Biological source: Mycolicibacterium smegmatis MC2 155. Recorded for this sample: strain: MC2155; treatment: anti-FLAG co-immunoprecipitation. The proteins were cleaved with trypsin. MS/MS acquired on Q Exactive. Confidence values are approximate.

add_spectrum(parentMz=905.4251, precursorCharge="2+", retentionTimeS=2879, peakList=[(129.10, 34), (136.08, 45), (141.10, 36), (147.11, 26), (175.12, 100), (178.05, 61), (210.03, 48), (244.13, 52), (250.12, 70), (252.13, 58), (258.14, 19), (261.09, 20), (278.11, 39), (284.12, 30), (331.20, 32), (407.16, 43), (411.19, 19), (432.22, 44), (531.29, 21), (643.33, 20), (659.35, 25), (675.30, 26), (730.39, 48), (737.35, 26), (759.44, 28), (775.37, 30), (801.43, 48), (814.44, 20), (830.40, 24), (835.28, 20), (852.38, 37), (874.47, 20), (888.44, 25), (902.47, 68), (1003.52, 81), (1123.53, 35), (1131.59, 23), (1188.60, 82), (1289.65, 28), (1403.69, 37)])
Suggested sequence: NYENTGQTTAAQVAADR
Match confidence: high
Also possible: none
Calculated mass: 1808.8289 Da | Mass error: +3.7 ppm | Share of listed intensity explained: 56% | Bonds covered: 13 of 16 | Neutral mass: 1808.836 Da | Order not shown by the fragments: N1-Y2, A14-D16
Marked peaks: 136.08 = imm(Y) | 175.12 = y_1 | 244.13 = int(TAA) | 250.12 = a_2 | 261.09 = b_2-NH3 | 278.11 = b_2 | 407.16 = b_3 | 432.22 = y_4 | 531.29 = y_5 | 659.35 = y_6 | 730.39 = y_7 | 801.43 = y_8 | 902.47 = y_9 | 1003.52 = y_10 | 1131.59 = y_11 | 1188.60 = y_12 | 1289.65 = y_13 | 1403.69 = y_14